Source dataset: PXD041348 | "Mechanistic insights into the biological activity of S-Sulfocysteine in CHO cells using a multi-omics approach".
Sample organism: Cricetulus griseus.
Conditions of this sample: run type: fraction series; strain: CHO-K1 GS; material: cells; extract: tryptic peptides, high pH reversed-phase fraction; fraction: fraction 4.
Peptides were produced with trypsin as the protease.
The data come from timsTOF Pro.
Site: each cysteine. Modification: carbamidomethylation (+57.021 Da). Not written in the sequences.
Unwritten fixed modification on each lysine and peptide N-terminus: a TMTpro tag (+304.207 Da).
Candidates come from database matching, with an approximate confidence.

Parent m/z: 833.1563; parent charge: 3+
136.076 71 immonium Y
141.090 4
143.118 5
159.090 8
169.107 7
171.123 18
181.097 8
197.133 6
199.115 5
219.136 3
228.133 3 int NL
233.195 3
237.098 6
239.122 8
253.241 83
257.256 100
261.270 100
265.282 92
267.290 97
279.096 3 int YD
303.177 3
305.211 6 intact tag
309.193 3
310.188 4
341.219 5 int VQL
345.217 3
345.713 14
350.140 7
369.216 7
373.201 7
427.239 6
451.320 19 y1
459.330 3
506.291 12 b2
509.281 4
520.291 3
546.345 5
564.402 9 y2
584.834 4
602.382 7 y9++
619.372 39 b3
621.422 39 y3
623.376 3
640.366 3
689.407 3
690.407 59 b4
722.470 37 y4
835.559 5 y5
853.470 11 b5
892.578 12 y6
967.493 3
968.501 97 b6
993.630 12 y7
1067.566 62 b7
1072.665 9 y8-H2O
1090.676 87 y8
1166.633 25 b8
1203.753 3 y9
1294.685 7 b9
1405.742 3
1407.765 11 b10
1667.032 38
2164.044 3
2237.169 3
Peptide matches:
1) SNLAYDVVQLPTGLTGIK | weak, 60%
2) SNIAYDVVQLPTGLTGIK | very weak, 35%
The sequence fits with Ile and with Leu.